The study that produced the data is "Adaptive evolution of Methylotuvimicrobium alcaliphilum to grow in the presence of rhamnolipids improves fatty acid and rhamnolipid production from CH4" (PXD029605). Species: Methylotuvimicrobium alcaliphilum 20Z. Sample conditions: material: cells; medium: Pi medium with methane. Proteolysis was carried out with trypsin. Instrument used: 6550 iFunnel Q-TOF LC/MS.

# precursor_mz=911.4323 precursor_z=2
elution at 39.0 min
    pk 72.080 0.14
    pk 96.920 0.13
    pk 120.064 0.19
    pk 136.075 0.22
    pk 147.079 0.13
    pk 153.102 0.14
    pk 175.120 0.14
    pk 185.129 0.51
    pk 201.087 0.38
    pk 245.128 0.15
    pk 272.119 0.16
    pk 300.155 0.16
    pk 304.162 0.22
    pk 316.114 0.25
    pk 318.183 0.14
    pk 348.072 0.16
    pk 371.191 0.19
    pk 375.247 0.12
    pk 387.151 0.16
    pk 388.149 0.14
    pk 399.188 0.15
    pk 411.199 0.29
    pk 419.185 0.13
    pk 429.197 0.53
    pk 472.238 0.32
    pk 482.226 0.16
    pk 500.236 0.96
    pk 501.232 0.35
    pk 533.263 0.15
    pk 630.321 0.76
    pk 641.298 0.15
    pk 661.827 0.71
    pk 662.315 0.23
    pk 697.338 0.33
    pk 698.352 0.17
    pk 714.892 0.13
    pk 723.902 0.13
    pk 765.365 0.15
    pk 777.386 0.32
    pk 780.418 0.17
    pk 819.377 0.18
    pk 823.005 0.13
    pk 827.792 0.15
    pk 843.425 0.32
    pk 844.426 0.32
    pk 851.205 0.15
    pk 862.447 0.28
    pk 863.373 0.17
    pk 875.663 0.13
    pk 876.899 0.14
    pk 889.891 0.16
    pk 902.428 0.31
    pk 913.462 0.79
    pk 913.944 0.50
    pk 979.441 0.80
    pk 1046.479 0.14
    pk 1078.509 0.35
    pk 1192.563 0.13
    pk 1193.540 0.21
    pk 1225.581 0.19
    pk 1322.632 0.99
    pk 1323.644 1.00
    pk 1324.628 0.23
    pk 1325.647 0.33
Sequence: LAEDAPFVSDFPTQER
Estimated confidence: 0.99
Runners-up: none
Formula: C81H120N20O28
Organism: Methylotuvimicrobium alcaliphilum
Marked peaks: 72.080 is V immonium | 175.120 is y1+ | 185.129 is b2+ | 201.087 is int. AE | 245.128 is int. PF | 304.162 is y2+ | 316.114 is int. AED | 387.151 is int. AEDA | 429.197 is b4+ | 472.238 is a5+ | 482.226 is b5-H2O+ | 500.236 is b5+ | 533.263 is y4+ | 630.321 is y5+ | 661.827 is y11++ | 697.338 is y12++ | 777.386 is y6+ | 819.377 is y14++ | 843.425 is b8+ | 844.426 is b8+ iso1 | 902.428 is parent-H2O++ | 979.441 is y8+ | 1078.509 is y9+ | 1192.563 is b11+ | 1225.581 is y10+ | 1322.632 is y11+ | 1323.644 is y11+ iso1